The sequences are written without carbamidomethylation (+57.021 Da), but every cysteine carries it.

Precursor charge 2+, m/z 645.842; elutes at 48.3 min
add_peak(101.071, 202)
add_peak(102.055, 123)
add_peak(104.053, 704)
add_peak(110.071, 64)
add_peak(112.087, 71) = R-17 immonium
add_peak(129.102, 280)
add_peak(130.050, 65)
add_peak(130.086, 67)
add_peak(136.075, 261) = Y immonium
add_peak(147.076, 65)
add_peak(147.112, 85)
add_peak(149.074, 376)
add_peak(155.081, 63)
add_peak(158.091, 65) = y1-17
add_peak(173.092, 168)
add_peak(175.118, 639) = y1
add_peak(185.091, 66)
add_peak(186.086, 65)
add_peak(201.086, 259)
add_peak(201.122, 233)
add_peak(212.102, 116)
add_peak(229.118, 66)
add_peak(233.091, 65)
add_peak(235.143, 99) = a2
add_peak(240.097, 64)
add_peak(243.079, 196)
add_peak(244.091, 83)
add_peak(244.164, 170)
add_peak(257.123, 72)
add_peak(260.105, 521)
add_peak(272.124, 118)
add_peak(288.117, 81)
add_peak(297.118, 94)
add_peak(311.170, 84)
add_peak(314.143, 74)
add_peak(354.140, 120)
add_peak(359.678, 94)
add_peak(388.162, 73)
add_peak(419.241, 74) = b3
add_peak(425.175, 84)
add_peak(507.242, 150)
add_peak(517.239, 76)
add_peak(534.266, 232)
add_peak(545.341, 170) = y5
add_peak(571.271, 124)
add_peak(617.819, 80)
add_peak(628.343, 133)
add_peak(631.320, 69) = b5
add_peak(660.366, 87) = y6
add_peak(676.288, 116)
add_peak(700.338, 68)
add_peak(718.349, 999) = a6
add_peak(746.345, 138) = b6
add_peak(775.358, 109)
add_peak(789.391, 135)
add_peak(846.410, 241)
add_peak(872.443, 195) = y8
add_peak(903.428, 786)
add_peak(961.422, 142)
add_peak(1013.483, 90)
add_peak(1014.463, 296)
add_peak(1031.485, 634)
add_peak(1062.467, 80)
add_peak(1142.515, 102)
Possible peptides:
1. YVRPDDVSLAR, fairly high, 90%
PTMs: none
Cleavages seen: 4 of 10
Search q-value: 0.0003
Species: Mus musculus
Precursor neutral mass: 1289.669 Da
Stretches of unproven order: Y1-R3, P4-D5, V7-A10

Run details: This sample is of Mus musculus origin. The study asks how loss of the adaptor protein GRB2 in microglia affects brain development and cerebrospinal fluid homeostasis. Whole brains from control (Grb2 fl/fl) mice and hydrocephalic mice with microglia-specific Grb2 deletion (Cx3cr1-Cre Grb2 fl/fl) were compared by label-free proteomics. Recorded for this sample: material: whole brain; genotype: wild type (Grb2 fl/fl control). Proteins were digested with trypsin. Mass spectrometer: Q Exactive Plus. Fragmentation method: HCD.